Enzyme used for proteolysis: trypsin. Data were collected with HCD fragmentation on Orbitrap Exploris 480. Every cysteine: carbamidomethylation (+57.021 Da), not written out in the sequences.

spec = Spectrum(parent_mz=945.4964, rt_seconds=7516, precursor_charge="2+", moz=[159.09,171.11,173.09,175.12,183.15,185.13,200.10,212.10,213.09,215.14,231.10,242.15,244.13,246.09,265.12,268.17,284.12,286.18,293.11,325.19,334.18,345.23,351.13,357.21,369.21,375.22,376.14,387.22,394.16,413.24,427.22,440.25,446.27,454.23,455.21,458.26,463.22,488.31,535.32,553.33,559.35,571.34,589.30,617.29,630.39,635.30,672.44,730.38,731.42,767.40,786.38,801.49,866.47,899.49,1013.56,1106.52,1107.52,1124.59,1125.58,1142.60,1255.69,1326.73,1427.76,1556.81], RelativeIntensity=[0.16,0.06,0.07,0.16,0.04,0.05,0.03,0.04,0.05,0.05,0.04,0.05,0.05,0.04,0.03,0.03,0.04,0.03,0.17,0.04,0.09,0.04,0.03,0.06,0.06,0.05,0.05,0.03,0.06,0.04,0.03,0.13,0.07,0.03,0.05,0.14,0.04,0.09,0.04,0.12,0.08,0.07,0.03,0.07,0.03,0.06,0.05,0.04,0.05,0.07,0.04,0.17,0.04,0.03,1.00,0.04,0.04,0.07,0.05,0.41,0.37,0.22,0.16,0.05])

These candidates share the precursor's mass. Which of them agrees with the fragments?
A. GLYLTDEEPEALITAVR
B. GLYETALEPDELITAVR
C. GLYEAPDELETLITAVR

B, namely GLYETALEPDELITAVR. Matches among the b and y ions: 8 for A, 16 for B and 10 for C.

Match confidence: almost certain
Peak annotations: 175.12 (y1 +R), 345.23 (y3 +AV), 446.27 (y4 +T), 559.35 (y5 +I), 672.44 (y6 +L), 801.49 (y7 +E), 1013.56 (y9 +PD), 1142.60 (y10 +E), 1255.69 (y11 +L), 1326.73 (y12 +A), 1427.76 (y13 +T), 1556.81 (y14 +E), 171.11 (b2 +GL), 334.18 (b3 +Y), 463.22 (b4 +E), 635.30 (b6 +TA), 899.49 (y8-NH3), 1124.59 (y10-H2O), 1125.58 (y10-NH3), 617.29 (b6-H2O), 730.38 (b7-H2O), 173.09 (int. TA), 185.13 (int. AL), 213.09 (int. PD), 215.14 (int. IT), 231.10 (int. ET), 265.12 (int. YE-CO), 268.17 (int. TAL-H2O), 286.18 (int. TAL), 293.11 (int. YE), 394.16 (int. YET), 455.21 (int. LEPD)